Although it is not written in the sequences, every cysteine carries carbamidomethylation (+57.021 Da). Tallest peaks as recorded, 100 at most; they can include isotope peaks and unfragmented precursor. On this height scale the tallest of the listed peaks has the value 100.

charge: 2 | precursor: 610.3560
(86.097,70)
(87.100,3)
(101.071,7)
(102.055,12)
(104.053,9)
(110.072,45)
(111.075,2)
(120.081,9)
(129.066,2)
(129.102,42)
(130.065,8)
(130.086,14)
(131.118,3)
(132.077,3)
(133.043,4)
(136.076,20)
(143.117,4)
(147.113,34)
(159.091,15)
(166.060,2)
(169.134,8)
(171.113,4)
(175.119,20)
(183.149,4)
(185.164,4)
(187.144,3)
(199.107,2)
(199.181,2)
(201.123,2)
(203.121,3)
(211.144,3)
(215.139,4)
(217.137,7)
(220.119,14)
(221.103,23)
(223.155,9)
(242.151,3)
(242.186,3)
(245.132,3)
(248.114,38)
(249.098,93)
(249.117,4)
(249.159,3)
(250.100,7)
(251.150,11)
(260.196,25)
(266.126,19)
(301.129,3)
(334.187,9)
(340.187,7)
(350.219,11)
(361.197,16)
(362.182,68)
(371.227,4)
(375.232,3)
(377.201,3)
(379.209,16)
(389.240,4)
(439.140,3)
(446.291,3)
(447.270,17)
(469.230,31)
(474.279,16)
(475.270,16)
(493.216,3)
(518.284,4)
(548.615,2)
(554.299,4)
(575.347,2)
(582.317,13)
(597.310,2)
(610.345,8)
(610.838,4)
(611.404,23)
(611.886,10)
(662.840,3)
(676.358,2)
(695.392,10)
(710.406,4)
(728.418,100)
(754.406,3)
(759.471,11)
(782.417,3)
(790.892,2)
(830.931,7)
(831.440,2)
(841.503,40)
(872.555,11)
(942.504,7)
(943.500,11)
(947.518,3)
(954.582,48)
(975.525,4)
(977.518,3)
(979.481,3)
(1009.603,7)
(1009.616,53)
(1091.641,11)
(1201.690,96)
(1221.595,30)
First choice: QHIIPLEEIK
Probability: 99%
Mods: none
Molecular formula: C56H94N14O16
Explained intensity: 60%
Bond coverage: 8 of 9
Protein match: Pleckstrin homology domain-containing family F member 2 (NEMVEDRAFT_v1g229912, A7SCW3)
Species: Nematostella vectensis
Observed mass: 1218.697 Da
Residues whose order the peaks leave open: P5-L6
Annotation: 147.113 y1, 260.196 y2, 389.240 y3, 518.284 y4, 728.418 y6, 841.503 y7, 954.582 y8, 1091.641 y9, 266.126 b2, 379.209 b3, 129.102 y1-H2O, 130.086 y1-NH3, 242.186 y2-H2O, 371.227 y3-H2O, 710.406 y6-H2O, 248.114 b2-H2O, 249.098 b2-NH3, 361.197 b3-H2O, 362.182 b3-NH3, 474.279 b4-H2O, 475.270 b4-NH3, 942.504 b8-H2O, 101.071 a1, 183.149 int IP-CO, 211.144 int IP, 223.155 int HI-CO, 251.150 int HI, 340.187 int PLE, 469.230 int PLEE, 582.317 int PLEEI, 86.097 imm L/I, 102.055 imm E, 110.072 imm H, 87.100 imm L/I iso1, 111.075 imm H iso1, 249.117 b2-H2O iso1, 250.100 b2-NH3 iso1

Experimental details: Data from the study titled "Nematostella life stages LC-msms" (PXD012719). The material is from Nematostella vectensis. Proteins were cut into peptides with trypsin. The instrument in this experiment was Q Exactive. These are deconvoluted peaks, so an ion of higher charge, the precursor included, can appear at its 1+ m/z.